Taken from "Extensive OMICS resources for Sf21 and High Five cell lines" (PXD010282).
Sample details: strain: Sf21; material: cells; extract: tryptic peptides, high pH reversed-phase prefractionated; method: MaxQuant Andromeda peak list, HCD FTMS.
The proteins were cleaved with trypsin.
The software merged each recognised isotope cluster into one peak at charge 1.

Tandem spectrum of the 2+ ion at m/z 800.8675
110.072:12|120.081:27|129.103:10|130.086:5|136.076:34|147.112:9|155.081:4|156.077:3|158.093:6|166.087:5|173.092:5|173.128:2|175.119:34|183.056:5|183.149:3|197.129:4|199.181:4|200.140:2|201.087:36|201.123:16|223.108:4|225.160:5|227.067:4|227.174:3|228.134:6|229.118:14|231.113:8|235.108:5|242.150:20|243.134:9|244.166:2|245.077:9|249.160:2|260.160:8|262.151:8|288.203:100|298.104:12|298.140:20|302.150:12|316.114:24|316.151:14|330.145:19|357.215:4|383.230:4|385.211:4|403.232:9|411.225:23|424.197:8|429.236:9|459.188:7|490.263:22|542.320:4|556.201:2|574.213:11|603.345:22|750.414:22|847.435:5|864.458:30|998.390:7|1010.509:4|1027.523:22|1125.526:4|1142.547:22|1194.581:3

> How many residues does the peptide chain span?
13 residues long.

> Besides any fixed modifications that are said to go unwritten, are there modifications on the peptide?
Yes. Present: cyclisation to pyroglutamate on the N-terminus.

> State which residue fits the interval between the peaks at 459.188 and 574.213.
Gap of 115.025 observed, consistent with residue mass 115.027 for aspartate (D).

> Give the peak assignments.
y2 = 288.203, internal AE = 201.087, imm Y = 136.076, y1 = 175.119, y7 = 864.458, imm F = 120.081, internal AED = 316.114, y8 = 1027.523, y4 = 490.263, y9 = 1142.547, y6 = 750.414, y5 = 603.345, internal LSD-H2O = 298.140, b3 = 330.145, internal LS = 201.123, internal LSD = 316.151, internal DI = 229.118, a3 = 302.150, internal AED-H2O = 298.104, b5 = 574.213, internal LSDI = 429.236, internal ED = 245.077, y3 = 403.232, a2 = 231.113, b8 = 998.390, b4 = 459.188, y1-NH3 = 158.093, internal AE-CO = 173.092, y7-NH3 = 847.435, y9-NH3 = 1125.526, internal ED-H2O = 227.067, b5-H2O = 556.201, internal LS-CO = 173.128

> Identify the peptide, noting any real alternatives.
[Gln->pyro-Glu]-QFAEDYNFLSDIR
Match confidence: near certain, 99%
Also possible: none found